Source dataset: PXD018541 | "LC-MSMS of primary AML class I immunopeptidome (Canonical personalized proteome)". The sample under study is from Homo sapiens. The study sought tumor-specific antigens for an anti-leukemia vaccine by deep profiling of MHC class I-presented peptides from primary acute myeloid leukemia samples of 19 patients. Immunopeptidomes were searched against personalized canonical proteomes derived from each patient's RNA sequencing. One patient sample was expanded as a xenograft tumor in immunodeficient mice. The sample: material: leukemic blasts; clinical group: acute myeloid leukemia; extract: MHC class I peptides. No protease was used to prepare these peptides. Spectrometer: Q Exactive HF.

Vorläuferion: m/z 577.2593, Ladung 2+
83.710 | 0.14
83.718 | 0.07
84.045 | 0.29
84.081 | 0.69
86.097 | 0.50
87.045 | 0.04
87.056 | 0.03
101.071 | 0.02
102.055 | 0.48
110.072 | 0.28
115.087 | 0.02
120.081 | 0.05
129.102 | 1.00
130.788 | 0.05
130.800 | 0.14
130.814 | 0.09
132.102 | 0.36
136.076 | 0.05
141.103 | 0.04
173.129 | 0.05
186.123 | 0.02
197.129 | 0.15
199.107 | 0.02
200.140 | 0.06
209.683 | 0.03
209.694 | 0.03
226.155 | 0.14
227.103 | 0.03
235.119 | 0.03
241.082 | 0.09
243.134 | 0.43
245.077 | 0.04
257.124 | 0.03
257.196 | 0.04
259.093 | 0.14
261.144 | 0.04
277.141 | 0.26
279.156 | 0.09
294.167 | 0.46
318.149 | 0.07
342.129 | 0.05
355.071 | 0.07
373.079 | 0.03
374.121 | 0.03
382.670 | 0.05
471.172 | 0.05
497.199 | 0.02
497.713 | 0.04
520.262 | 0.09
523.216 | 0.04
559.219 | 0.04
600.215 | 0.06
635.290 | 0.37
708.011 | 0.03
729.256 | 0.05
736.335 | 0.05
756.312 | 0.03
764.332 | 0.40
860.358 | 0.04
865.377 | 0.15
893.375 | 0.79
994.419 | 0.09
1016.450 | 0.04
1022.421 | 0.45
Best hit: HRPEDEEEL (99%)
Elemental formula: C47H72N14O20
Explained intensity: 65%
Cleavages seen: 7 of 8
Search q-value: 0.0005
Protein: Metaxin-1 (MTX1, Q13505)
Peak labels:
  893.375 b7
  86.097 imm L/I
  102.055 imm E
  294.167 b2
  1022.421 b8
  243.134 y2-H2O
  764.332 b6
  635.290 b5
  132.102 y1
  84.045 imm E-H2O
  110.072 imm H
  277.141 b2-NH3
  865.377 a7
  259.093 int. EE
  994.419 a8
  241.082 int. EE-H2O
  520.262 b4
  318.149 b5(2+)
  600.215 int. PEDEE
  729.256 int. PEDEEE
  382.670 b6(2+)
  342.129 int. PED
  736.335 a6
  471.172 int. PEDE
  261.144 y2
  1016.450 y8
  860.358 y7
  245.077 int. ED
  374.121 int. EDE
  227.103 int. PE
  199.107 int. PE-CO